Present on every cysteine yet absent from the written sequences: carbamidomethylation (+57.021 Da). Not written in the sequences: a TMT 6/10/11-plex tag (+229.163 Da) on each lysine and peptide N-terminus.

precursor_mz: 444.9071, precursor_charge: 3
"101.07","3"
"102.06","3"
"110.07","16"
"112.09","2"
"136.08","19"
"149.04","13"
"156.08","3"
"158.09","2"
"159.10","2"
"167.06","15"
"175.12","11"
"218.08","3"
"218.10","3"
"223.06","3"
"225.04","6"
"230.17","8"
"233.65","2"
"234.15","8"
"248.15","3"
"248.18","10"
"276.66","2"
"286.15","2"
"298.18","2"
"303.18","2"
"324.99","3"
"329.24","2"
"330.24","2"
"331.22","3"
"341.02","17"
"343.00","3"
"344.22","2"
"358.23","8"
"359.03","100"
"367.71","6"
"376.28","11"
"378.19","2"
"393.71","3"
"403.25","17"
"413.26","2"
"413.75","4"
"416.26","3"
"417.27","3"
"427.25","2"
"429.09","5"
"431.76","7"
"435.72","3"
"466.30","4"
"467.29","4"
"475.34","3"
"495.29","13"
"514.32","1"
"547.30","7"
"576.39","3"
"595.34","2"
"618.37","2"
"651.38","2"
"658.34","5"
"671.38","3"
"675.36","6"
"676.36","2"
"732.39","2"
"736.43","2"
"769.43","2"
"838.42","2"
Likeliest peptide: QHYQMIQR
Est. probability: 99%
Modified residues: only the fixed ones; Mass error: +1.8 ppm; Backbone bonds with an ion: 7 of 7; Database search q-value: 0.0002; From protein: Diacylglycerol kinase zeta (Dgkz, O08560); Position in protein: 915-922; Organism: Rattus norvegicus; Observed mass: 1331.699 Da; Stretches of unproven order: none
Ion assignments: immonium Q at 101.07, immonium H at 110.07, immonium R-NH3 at 112.09, immonium Y at 136.08, y1-NH3 at 158.09, y1 at 175.12, whole tag at 230.17, b2++ at 248.15, y2-NH3 at 286.15, y2 at 303.18, a1 at 330.24, b1 at 358.23, b4++ at 393.71, y3 at 416.26, a2 at 467.29, b2 at 495.29, y4 at 547.30, b3 at 658.34, y5 at 675.36, y6 at 838.42

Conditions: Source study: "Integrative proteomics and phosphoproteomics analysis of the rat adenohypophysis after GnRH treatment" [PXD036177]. In terms of species, the sample is from Rattus norvegicus. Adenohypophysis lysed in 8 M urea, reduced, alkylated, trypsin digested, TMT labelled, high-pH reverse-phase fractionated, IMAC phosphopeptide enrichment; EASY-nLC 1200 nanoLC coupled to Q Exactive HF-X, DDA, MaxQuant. Experimental condition: material: adenohypophysis; multiplexed conditions: negative control and GnRH (gonadorelin) treated. Proteolysis was carried out with trypsin. Dissociation method: HCD.